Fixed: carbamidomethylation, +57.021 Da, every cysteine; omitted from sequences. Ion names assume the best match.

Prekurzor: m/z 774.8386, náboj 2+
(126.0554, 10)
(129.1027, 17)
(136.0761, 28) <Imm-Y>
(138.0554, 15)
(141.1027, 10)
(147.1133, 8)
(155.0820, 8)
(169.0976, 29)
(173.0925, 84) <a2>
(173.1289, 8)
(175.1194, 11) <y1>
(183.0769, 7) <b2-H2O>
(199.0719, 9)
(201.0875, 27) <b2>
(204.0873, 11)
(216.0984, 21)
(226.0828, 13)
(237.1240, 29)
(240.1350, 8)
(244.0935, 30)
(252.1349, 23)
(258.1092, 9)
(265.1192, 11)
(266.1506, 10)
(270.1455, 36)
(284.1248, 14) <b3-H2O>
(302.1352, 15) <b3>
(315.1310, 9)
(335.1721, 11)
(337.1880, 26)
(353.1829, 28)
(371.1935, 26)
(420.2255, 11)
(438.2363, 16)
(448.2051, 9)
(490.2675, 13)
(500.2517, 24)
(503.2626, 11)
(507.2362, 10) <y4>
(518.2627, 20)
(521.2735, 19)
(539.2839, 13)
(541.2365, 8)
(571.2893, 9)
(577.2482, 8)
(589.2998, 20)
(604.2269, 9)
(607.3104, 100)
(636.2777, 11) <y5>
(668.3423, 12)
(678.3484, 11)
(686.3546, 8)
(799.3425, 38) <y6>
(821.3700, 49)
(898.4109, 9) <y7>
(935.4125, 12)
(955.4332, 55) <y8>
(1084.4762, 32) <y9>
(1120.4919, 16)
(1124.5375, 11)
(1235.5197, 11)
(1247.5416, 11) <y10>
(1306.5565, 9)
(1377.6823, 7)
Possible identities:
1. AETYEGVYQ(+0.98)CTAR [99%]
Modified residues: deamidation on Q9
Formula: C65H97N17O25S
Mass error: +4.1 ppm
Bonds covered: 9 of 12

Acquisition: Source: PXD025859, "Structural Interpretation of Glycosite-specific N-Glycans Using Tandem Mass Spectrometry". The protease here was trypsin. Fragment spectra were generated by HCD and measured on Orbitrap Fusion Lumos.